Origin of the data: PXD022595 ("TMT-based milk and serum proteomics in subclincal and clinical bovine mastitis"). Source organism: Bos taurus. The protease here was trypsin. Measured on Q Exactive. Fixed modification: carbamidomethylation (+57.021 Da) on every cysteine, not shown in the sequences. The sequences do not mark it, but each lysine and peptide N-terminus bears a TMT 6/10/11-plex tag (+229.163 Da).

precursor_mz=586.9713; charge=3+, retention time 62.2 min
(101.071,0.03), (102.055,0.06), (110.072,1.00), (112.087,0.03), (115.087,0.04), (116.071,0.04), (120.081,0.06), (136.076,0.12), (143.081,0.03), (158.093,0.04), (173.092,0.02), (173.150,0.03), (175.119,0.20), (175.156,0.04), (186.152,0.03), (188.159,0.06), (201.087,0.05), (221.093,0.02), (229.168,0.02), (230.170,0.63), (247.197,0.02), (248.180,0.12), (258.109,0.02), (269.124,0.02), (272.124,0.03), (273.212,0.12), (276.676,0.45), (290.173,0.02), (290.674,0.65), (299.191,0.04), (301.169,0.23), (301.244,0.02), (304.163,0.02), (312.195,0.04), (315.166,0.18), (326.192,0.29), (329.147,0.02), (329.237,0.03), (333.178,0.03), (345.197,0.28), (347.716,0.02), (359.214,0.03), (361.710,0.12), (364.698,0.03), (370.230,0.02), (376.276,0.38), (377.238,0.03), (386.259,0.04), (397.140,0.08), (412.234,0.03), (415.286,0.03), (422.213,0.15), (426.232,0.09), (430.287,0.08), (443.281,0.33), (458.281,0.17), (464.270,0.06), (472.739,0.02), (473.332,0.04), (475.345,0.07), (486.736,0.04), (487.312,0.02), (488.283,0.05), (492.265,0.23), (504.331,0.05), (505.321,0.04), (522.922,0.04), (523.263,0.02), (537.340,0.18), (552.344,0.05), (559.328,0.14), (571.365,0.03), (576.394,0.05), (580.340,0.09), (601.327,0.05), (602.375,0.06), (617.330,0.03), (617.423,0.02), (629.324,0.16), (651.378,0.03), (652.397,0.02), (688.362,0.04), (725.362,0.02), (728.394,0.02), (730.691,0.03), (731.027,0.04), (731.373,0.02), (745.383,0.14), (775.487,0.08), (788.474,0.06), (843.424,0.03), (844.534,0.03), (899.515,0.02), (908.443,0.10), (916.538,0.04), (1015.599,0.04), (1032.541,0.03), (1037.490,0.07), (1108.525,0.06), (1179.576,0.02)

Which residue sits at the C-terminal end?
The residue is arginine (R).

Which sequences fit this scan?
VGGHAAEYGAEALER - 99%

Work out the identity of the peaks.
mz,ion
102.055,E immonium
110.072,H immonium
112.087,R-NH3 immonium
136.076,Y immonium
158.093,y1-NH3
175.119,y1
230.170,cleaved tag
258.109,internal-GAE
272.124,internal-AAE
290.674,b4^2
301.244,a1
304.163,y2
326.192,b5^2
329.147,internal-GAEA
329.237,b1
361.710,b6^2
386.259,b2
415.286,a3
426.232,b7^2
443.281,b3
488.283,y4
552.344,a4
580.340,b4
617.330,y5
651.378,b5
688.362,y6
745.383,y7
908.443,y8
1037.490,y9
1108.525,y10